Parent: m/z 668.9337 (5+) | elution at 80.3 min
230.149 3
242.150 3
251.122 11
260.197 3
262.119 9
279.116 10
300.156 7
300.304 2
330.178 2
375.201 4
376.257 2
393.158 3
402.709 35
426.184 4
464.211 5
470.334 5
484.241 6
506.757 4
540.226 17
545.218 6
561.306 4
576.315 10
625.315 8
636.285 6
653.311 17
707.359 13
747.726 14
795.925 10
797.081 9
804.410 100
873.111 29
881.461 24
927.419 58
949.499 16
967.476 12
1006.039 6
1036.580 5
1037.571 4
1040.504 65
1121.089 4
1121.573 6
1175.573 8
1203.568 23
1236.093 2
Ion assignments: a_2 = 251.122; int(GGF) = 262.119; b_2 = 279.116; int(IAD) = 300.156; int(FNI) = 375.201; y_3 = 376.257; int(MFN) = 393.158; b_3 = 426.184; b_4 = 540.226; a_5 = 625.315; b_5-NH3 = 636.285; b_5 = 653.311; y_19+++ = 747.726; y_23+++ = 873.111; y_16++ = 949.499; y_17++ = 1006.039; y_19++ = 1121.089
Match: FMFNIADGGFTELHSLWQNEERAATVTKK
Probability correct: 0.90
Modified residues: none | Elemental formula: C150H226N40O45S | Calculated mass: 3339.6346 Da | Error: -0.8 ppm | Share of listed intensity explained: 28% | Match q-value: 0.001 | Protein: Chromodomain-helicase-DNA-binding protein 4 (Chd4, Q6PDQ2) | Protein positions: 1699-1727 | Species: Mus musculus | Observed mass: 3339.632 Da
Likely co-fragmented peptide: YRYTLDDLYPMMNALK, 3+, precursor 669.66. Ions: y_2 = 260.197; y_5 = 576.315; y_6 = 707.359; y_7 = 804.410; b_7 = 927.419; y_8 = 967.476; b_8 = 1040.504; b_9 = 1203.568

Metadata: This sample is of Mus musculus origin. Conditions of this sample: material: nuclear extract; extract: GFP-trap immunoprecipitate. Proteolysis: trypsin. Fragmentation by HCD; spectra measured on Q Exactive HF-X.